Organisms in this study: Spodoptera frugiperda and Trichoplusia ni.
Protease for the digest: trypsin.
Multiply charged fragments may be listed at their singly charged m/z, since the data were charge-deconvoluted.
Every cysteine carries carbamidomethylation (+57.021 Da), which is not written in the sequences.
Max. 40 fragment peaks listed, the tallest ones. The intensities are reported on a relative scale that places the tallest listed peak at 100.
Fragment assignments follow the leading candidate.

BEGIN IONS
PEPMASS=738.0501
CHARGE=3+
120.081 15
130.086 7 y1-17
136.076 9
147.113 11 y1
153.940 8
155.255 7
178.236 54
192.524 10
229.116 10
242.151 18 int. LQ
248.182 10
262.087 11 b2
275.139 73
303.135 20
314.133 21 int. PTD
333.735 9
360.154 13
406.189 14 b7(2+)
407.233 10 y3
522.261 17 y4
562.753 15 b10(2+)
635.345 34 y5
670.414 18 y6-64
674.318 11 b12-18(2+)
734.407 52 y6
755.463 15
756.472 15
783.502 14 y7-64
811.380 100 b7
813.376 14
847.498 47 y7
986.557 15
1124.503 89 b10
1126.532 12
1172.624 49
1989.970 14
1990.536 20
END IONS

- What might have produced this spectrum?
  {"NM[+15.9949]VHLAEPTDLQLVLDM[+15.9949]IK": "very strong"}

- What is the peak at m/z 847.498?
  m/z 847.498 is identified as y7, representing the last 7 residues (LVLDMIK), charge 1+.

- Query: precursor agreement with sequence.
  The error is +0.2 ppm relative to the theoretical m/z of 738.0499.

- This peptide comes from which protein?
  Pentatricopeptide repeat-containing protein 2, mitochondrial-like (LOC113504744, A0A7E5WRQ0, Trichoplusia ni), residues 84 to 102.